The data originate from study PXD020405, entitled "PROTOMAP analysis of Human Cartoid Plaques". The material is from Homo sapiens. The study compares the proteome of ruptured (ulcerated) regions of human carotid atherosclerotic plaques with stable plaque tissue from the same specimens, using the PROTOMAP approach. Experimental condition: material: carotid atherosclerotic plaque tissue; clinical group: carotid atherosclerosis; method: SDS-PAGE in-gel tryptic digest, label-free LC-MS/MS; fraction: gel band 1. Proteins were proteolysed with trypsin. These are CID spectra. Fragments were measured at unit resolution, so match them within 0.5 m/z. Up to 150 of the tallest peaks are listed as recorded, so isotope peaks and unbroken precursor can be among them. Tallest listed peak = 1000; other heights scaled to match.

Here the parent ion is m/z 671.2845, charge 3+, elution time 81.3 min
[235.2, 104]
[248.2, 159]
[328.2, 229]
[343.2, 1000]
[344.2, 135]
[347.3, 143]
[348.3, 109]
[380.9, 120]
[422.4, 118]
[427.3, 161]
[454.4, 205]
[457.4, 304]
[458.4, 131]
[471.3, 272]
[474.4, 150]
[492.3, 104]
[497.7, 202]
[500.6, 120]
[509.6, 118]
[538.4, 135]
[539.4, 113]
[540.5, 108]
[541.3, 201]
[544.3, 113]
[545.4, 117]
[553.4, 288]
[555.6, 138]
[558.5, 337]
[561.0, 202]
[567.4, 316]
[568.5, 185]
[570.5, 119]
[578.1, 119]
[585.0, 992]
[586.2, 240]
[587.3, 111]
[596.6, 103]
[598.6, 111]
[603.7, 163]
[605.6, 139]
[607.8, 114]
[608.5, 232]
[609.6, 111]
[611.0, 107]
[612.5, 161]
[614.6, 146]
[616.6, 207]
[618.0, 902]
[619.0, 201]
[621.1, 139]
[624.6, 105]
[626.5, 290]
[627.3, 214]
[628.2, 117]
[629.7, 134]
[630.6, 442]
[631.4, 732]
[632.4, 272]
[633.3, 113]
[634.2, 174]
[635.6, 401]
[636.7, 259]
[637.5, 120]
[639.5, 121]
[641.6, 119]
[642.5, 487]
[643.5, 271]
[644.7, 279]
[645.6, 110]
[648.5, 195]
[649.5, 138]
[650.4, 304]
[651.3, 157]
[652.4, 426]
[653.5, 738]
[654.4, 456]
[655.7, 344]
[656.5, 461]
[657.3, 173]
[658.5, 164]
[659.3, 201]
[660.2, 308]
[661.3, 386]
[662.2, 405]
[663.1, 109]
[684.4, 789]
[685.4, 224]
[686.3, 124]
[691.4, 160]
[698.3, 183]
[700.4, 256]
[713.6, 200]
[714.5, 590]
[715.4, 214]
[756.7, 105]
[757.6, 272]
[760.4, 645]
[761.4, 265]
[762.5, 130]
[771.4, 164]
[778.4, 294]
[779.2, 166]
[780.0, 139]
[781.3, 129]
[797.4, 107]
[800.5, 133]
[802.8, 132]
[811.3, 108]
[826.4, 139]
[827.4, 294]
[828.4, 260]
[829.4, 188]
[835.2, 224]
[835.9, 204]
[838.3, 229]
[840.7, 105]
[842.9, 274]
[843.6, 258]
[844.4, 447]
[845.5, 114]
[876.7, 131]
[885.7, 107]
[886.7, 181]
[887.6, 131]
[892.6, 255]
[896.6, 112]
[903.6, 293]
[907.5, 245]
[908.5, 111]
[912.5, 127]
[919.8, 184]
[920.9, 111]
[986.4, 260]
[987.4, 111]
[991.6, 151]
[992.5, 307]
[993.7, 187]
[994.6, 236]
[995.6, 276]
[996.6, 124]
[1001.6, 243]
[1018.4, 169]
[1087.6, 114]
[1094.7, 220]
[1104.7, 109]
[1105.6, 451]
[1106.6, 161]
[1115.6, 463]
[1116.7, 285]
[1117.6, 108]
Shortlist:
- NNVEQVC[Carbamidomethyl]C[Propionamide]SFEC[Carbamidomethyl]QPAR (confidence 0.90)
PTMs: carbamidomethylation on C7, propionamide on C8 and carbamidomethylation on C12 | Chemical formula: C80H126N26O29S3 | Monoisotopic mass: 2010.8346 Da | Mass error: -1.5 ppm | Share of listed intensity explained: 31% | Cleavages seen: 12 of 15 | Protein match: Collagen alpha-1(VI) chain (COL6A1, P12109) | Residues: 241-256 | Precursor neutral mass: 2010.832 Da
Fragment matches: y3 = 343.2 | y9 2+ = 585.0 | b10-H2O 2+ = 618.0 | b6 = 684.4 | y5 = 631.4 | y6 = 760.4 | y11 2+ = 714.5 | b9 = 1105.6 | b7 = 844.4 | b4 = 457.4 | y12 2+ = 778.4 | b9 2+ = 553.4 | y13 2+ = 842.9 | y4 = 471.3 | y5 isotope = 632.4 | y6 isotope = 761.4 | y14 2+ = 892.6 | y7 = 907.5 | y8 = 994.6 | b3 = 328.2 | b6 isotope = 685.4 | b8 = 1018.4 | b12 2+ = 771.4 | b9 isotope = 1106.6 | b11 2+ = 691.4 | b7-H2O or b13-H2O 2+ = 826.4 | b7 isotope = 845.5 | y7 isotope = 908.5